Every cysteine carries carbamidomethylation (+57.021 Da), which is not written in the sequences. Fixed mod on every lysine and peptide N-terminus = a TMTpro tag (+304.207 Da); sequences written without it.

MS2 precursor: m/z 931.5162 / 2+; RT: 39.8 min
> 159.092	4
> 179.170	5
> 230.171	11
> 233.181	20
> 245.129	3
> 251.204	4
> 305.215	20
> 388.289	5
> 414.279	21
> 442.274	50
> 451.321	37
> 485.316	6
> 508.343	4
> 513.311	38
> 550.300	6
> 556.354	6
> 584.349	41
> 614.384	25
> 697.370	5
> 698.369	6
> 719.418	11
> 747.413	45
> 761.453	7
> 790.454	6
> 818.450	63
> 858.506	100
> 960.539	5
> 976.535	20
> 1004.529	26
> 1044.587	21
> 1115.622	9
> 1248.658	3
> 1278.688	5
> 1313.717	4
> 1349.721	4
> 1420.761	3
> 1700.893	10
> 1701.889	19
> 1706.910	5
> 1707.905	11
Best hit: HAAYAWPFYK, high
PTMs: only the fixed ones; Mass error: +0.3 ppm; Intensity explained: 83%; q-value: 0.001
Peak labels:
858.506,y(4)
818.450,b(5)
442.274,b(1)
747.413,b(4)
584.349,b(3)
513.311,b(2)
451.321,y(1)
1004.529,b(6)
614.384,y(2)
414.279,a(1)
1044.587,y(5)
305.215,cleaved tag
976.535,a(6)
719.418,a(4)
1115.622,y(6)
761.453,y(3)
556.354,a(3)
790.454,a(5)
485.316,a(2)
1278.688,y(7)
1349.721,y(8)
159.092,immonium W
245.129,internal-PF
1248.658,b(8)
1420.761,y(9)

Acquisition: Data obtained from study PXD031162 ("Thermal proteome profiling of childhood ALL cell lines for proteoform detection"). Taxonomy: Homo sapiens. Thermal proteome profiling of 20 childhood B cell precursor acute lymphoblastic leukemia cell lines was used to detect functional proteoform groups from peptide melting curves and to link proteoform thermal stability to drug sensitivity. Each TMTpro 16-plex set combines eight heating temperatures (41–63 °C) of two cell lines and was deeply fractionated by HiRIEF before LC-MS/MS. Sample details: material: cells; health: childhood B cell precursor acute lymphoblastic leukemia; extract: soluble protein after heat treatment; fraction: 56. Digested with trypsin. Fragmentation was carried out by HCD, with Q Exactive HF as the instrument.